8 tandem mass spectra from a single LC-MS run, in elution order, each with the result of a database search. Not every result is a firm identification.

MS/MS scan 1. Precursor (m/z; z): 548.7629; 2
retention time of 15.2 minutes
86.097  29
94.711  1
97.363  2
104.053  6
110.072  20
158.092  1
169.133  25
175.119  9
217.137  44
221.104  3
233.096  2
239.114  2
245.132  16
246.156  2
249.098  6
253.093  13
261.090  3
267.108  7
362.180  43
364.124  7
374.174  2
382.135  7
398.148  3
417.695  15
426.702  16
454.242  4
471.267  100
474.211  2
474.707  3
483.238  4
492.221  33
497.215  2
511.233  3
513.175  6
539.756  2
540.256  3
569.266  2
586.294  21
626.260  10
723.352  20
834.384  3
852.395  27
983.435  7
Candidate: unknown

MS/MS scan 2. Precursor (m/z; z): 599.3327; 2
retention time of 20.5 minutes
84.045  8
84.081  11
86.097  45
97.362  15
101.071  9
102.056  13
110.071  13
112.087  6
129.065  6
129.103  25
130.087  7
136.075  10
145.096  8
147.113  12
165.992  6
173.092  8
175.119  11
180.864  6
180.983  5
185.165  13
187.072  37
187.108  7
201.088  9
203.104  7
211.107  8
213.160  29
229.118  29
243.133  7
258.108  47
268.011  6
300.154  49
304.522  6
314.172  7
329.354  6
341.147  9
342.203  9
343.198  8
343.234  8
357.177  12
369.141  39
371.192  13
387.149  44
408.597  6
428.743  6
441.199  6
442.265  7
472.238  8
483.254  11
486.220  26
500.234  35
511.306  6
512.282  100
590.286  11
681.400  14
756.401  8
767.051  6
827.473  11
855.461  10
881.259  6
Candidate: unassigned

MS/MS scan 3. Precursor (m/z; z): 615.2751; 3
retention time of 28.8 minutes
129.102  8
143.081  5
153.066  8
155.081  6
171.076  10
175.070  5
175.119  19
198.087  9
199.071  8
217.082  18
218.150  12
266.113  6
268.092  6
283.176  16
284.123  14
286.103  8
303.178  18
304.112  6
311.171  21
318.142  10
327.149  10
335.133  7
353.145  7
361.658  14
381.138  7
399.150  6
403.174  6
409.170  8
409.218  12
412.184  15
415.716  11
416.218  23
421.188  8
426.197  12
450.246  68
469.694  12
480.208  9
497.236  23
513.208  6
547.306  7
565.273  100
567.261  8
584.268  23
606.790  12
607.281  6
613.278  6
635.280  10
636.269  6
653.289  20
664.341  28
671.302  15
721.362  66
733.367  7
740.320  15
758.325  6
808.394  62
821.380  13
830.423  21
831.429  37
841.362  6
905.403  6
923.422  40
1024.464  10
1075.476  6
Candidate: no confident match

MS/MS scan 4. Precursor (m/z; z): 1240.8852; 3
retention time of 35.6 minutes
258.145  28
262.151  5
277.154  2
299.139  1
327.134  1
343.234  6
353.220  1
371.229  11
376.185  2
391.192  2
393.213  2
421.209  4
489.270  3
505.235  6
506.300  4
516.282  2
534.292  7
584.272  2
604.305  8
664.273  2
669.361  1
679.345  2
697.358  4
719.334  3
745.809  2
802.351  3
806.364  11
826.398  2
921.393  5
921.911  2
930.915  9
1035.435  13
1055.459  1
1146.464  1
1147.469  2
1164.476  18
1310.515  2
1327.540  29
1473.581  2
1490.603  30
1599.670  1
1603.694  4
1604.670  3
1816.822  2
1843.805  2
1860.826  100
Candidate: none found

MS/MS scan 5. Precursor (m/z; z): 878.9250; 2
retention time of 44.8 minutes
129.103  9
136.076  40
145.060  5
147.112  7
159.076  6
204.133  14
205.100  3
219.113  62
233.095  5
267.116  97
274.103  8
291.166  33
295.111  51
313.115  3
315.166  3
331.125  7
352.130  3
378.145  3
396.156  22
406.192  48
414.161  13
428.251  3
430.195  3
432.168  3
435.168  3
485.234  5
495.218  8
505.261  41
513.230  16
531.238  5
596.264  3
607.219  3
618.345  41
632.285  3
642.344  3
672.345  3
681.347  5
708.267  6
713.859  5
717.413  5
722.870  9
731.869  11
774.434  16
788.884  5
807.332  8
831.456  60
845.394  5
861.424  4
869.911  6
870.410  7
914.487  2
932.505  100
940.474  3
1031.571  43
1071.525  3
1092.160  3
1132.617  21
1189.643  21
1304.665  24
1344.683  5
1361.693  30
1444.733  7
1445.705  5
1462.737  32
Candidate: no peptide assigned

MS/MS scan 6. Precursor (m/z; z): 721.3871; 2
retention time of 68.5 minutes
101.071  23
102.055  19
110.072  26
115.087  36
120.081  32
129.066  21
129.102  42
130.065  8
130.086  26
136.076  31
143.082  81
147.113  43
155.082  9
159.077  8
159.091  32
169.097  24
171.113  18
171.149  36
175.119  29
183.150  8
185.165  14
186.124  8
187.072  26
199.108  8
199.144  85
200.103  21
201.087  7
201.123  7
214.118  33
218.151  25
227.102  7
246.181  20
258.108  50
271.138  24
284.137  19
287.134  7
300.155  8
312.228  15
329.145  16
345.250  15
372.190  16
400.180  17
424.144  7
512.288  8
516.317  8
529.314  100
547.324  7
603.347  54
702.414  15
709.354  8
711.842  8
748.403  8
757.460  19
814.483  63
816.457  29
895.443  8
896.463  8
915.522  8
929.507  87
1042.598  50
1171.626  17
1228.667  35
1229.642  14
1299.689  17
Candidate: no peptide assigned

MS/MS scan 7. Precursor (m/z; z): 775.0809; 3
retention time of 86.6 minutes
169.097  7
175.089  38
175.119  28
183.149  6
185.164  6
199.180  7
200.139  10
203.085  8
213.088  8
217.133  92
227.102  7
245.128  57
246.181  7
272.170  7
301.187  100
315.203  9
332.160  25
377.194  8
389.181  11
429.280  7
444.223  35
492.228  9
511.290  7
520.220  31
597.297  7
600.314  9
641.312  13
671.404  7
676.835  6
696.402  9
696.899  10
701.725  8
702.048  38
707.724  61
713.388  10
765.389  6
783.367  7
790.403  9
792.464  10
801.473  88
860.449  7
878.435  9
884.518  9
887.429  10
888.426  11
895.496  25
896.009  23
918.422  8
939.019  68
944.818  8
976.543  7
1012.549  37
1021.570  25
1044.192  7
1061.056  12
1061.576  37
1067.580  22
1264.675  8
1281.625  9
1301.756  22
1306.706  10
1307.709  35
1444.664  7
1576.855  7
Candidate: unassigned

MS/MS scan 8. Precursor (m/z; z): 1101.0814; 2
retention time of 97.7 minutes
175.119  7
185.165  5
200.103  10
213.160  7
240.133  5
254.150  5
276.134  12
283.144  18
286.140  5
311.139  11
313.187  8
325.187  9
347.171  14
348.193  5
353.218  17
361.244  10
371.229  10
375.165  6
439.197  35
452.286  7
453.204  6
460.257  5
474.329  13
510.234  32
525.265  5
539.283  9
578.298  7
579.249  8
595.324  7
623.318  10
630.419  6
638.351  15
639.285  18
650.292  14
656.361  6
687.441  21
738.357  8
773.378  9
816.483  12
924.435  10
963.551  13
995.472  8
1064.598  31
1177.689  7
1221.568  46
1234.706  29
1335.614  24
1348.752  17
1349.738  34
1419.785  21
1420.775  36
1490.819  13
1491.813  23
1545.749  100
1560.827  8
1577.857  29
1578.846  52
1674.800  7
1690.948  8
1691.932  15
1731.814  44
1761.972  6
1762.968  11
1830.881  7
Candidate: unassigned
A peptide near this m/z would explain some peaks: VLGTVGEPINPEAWVWYDR, 2+, precursor 1101.05. Ions: 175.119: y1, 213.160: b2, 371.229: b4, 639.285: y4, 656.361: b7, 738.357: y5, 924.435: y6, 995.472: y7, 1221.568: y9, 1335.614: y10, 1545.749: y12, 1674.800: y13, 1731.814: y14, 1830.881: y15

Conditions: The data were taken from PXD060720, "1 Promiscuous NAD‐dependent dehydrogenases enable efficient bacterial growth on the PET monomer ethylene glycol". The sample under study is from Paracoccus denitrificans SD1. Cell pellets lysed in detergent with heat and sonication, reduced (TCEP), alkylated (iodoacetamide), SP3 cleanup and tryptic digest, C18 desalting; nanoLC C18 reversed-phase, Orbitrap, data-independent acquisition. The sample: material: cells. Proteins were cut into peptides with trypsin. Instrument: Orbitrap Exploris 480, HCD.